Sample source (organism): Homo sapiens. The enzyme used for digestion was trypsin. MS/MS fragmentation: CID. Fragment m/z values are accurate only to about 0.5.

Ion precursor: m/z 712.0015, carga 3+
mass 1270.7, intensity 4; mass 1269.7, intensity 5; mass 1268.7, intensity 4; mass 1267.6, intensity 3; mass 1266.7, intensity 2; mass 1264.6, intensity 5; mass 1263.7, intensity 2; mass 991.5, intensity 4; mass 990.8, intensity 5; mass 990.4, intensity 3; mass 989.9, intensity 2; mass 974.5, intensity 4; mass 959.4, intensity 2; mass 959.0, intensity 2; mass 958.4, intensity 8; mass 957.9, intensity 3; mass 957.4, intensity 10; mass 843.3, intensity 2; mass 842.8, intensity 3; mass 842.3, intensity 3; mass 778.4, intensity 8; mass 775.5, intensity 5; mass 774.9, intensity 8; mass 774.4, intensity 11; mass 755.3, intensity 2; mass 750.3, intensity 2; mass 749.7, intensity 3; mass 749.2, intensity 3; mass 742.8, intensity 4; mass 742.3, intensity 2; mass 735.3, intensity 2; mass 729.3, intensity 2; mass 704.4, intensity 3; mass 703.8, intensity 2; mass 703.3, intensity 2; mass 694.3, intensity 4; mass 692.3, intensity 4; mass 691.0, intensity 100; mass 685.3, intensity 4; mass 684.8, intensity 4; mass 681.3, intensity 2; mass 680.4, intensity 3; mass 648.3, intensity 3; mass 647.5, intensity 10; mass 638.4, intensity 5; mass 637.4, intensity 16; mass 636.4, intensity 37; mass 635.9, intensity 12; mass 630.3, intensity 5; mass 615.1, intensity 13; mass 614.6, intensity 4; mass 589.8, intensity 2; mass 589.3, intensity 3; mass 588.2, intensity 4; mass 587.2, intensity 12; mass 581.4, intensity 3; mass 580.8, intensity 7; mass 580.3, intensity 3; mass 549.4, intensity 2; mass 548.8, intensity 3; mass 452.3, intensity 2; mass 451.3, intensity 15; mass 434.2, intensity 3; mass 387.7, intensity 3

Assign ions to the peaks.
y1 = 451.3, y1 isotope = 452.3, b5 = 587.2, b5 isotope = 588.2, y13+++ = 636.4, y2 = 637.4, y2 isotope = 638.4, b7 = 755.3, y10++ = 774.9, b9 = 957.4

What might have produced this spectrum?
[+42.0106]-ADSRDPASDQM[+15.9949]QHWK[+304.2071]
Probability correct: 99%

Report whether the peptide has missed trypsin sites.
The enzyme failed to cut after R4, giving a count of 1.

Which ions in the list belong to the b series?
b5, b7 and b9.

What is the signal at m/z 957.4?
The peak at m/z 957.4 is the ion b9, which here means the first 9 residues (ADSRDPASD), charge 1+.